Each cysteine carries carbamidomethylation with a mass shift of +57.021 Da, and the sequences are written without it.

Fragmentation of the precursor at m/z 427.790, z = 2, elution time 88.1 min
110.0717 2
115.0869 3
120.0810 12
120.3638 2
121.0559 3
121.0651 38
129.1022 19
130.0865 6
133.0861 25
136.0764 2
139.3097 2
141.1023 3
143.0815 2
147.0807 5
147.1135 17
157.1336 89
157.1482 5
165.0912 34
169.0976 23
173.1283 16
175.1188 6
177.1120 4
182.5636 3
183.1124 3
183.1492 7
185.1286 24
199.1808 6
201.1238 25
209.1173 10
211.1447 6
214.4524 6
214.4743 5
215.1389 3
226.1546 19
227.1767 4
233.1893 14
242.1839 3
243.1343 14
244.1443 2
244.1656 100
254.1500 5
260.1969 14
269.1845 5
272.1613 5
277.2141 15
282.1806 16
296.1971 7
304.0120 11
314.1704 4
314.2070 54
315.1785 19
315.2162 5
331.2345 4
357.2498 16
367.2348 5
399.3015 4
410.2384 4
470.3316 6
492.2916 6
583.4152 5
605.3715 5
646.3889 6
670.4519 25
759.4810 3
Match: ALSLIIPK
P(correct): 99%
PTMs: none
Calculated mass: 853.5637 Da
Matched intensity: 49%
Bond coverage: 6 of 7
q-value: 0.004
Protein: Beta sliding clamp (dnaN, A0AAI8QI88)
Measured neutral mass: 853.565 Da
Stretches of unproven order: A1-L2
Peak assignments:
* 129.1022 = y1-H2O
* 130.0865 = y1-NH3
* 147.1135 = y1
* 157.1336 = a2
* 185.1286 = b2
* 226.1546 = y2-H2O
* 244.1656 = y2
* 254.1500 = b3-H2O
* 272.1613 = b3
* 296.1971 = int(LSL-H2O)
* 314.2070 = int(LSL)
* 357.2498 = y3
* 367.2348 = b4-H2O
* 470.3316 = y4
* 583.4152 = y5
* 670.4519 = y6

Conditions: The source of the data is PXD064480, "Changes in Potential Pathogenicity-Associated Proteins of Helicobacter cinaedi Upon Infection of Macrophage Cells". Species: Helicobacter cinaedi CCUG 18818 = ATCC BAA-847. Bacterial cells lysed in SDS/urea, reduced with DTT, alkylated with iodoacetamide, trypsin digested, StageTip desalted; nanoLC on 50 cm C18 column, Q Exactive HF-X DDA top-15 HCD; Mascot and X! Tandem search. Sample details: strain: ATCC BAA-847. Digested with trypsin.